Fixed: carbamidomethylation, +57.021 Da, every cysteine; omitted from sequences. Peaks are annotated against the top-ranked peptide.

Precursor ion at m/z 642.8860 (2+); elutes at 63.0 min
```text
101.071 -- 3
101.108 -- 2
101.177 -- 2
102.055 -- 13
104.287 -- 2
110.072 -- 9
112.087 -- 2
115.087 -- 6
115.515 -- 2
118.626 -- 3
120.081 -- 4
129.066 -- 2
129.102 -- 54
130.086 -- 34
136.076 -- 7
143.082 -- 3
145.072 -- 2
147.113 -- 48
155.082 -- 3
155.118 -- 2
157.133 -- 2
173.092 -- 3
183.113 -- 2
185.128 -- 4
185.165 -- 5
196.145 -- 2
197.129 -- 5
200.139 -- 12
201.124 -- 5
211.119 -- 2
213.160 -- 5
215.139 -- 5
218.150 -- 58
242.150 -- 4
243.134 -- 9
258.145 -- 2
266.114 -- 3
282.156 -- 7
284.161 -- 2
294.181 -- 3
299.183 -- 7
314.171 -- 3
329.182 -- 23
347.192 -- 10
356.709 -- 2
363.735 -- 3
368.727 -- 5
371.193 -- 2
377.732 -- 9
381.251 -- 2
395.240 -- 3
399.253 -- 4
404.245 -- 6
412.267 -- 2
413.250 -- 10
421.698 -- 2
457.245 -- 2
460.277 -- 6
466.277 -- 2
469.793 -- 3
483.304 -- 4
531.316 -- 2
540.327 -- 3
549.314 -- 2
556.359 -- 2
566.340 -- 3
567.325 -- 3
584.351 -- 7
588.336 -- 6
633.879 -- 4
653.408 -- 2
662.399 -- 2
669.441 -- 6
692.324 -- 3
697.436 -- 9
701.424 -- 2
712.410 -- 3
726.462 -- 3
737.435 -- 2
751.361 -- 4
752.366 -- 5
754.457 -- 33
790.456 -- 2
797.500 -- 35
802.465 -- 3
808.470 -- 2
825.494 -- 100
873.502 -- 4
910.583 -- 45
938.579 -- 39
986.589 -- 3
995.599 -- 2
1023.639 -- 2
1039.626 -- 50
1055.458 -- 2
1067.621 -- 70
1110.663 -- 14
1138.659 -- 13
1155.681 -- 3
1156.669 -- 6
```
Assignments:
| m/z | ion |
|---|---|
| 101.071 | int. GA-CO |
| 101.108 | imm(K) |
| 102.055 | imm(E) |
| 112.087 | imm(R-NH3) |
| 115.087 | a2+ |
| 129.066 | int. GA |
| 129.102 | y1-H2O+ |
| 130.086 | y1-NH3+ |
| 143.082 | b2+ |
| 147.113 | y1+ |
| 155.082 | int. AT-H2O |
| 157.133 | int. LA-CO |
| 173.092 | int. AT |
| 185.128 | int. LA |
| 197.129 | int. TL-H2O |
| 200.139 | y2-H2O+ |
| 201.124 | y2-NH3+ |
| 215.139 | int. TL |
| 218.150 | y2+ |
| 242.150 | int. LGA |
| 243.134 | int. LE |
| 282.156 | b3-NH3+ |
| 299.183 | b3+ |
| 314.171 | int. ALE |
| 329.182 | y3-H2O+ |
| 347.192 | y3+ |
| 368.727 | b8-H2O++ |
| 371.193 | int. GALE |
| 377.732 | b8++ |
| 395.240 | b4-NH3+ |
| 404.245 | b9-H2O++ |
| 412.267 | b4+ |
| 413.250 | b9++ |
| 460.277 | y4+ |
| 466.277 | b5-NH3+ |
| 469.793 | b10++ |
| 483.304 | b5+ |
| 531.316 | y5+ |
| 556.359 | a6+ |
| 566.340 | b6-H2O+ |
| 567.325 | b6-NH3+ |
| 584.351 | b6+ |
| 588.336 | y6+ |
| 633.879 | precursor-H2O++ |
| 669.441 | a7+ |
| 697.436 | b7+ |
| 701.424 | y7+ |
| 726.462 | a8+ |
| 737.435 | b8-NH3+ |
| 754.457 | b8+ |
| 797.500 | a9+ |
| 802.465 | y8+ |
| 808.470 | b9-NH3+ |
| 825.494 | b9+ |
| 873.502 | y9+ |
| 910.583 | a10+ |
| 938.579 | b10+ |
| 986.589 | y10+ |
| 1039.626 | a11+ |
| 1067.621 | b11+ |
| 1110.663 | a12+ |
| 1138.659 | b12+ |
Rank 1: AARLATLGALEAK 99%
Mods: none
Theoretical neutral mass: 1283.7561 Da
Error: +1.0 ppm
Matched intensity: 88%
Bond coverage: 11 of 12
From protein: Ectonucleoside triphosphate diphosphohydrolase 5 (Entpd5, Q9WUZ9)
Location: 248-260
Taxon: Mus musculus
Residues the ladder does not order: none

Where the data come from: Species of origin: Mus musculus. The sample: fraction: SAX fraction pH 11. Digestion protease: trypsin. Peptides were fragmented with HCD.